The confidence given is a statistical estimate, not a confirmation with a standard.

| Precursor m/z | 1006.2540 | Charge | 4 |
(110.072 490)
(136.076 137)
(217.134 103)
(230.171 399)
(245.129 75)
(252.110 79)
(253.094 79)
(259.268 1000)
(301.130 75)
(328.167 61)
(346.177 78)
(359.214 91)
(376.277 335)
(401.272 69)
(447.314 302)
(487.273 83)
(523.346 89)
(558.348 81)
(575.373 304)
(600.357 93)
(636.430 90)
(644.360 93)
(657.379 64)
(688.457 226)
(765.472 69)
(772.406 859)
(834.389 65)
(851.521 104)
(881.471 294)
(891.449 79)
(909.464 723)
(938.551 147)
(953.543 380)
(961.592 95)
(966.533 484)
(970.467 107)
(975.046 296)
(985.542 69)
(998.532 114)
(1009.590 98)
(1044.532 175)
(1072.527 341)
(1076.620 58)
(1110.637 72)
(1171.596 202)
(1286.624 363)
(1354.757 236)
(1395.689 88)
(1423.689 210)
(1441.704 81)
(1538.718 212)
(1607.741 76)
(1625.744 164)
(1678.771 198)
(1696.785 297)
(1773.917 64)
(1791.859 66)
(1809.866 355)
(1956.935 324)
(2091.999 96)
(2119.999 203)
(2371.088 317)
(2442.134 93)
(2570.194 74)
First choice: [+229.1629]-EAGLGDHYVNHDSALFYHNAAGVPFTASYIQAK[+229.1629]
Probability correct: 90%
Mods: a TMT 6/10/11-plex tag on the N-terminus and a TMT 6/10/11-plex tag on K33
Chemical formula: C178[13C]8H271N45[15N]2O53
Theoretical neutral mass: 4021.0164 Da
Bonds covered: 17 of 32
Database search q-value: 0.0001
From protein: Protein CotJC (cotJC, Q45538)
Observed mass: 4020.987 Da
Peak identities:
(110.072 490) "Imm-H"
(136.076 137) "Imm-Y"
(217.134 103) "internal PF-CO"
(230.171 399) "intact tag"
(245.129 75) "internal PF"
(252.110 79) "internal NH"
(253.094 79) "internal DH"
(259.268 1000) "none"
(301.130 75) "internal HY"
(328.167 61) "internal PFT-H2O"
(346.177 78) "internal PFT"
(359.214 91) "b1"
(376.277 335) "y1"
(401.272 69) "none"
(447.314 302) "y2"
(487.273 83) "b3"
(523.346 89) "none"
(558.348 81) "y3-NH3"
(575.373 304) "y3"
(600.357 93) "b4"
(636.430 90) "none"
(644.360 93) "none"
(657.379 64) "b5"
(688.457 226) "y4"
(765.472 69) "none"
(772.406 859) "b6"
(834.389 65) "none"
(851.521 104) "y5"
(881.471 294) "a7"
(891.449 79) "b7-H2O"
(909.464 723) "b7"
(938.551 147) "y6"
(953.543 380) "none"
(961.592 95) "none"
(966.533 484) "none"
(970.467 107) "none"
(975.046 296) "none"
(985.542 69) "none"
(998.532 114) "none"
(1009.590 98) "y7"
(1044.532 175) "a8"
(1072.527 341) "b8"
(1076.620 58) "none"
(1110.637 72) "y8"
(1171.596 202) "b9"
(1286.624 363) "none"
(1354.757 236) "y10"
(1395.689 88) "none"
(1423.689 210) "none"
(1441.704 81) "none"
(1538.718 212) "none"
(1607.741 76) "b13-NH3"
(1625.744 164) "none"
(1678.771 198) "b14-NH3"
(1696.785 297) "none"
(1773.917 64) "none"
(1791.859 66) "b15-NH3"
(1809.866 355) "none"
(1956.935 324) "none"
(2091.999 96) "none"
(2119.999 203) "none"
(2371.088 317) "none"
(2442.134 93) "none"
(2570.194 74) "none"

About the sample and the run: Material from Bacillus subtilis PY79 was analysed. The protease used was trypsin. Acquired on Orbitrap Fusion.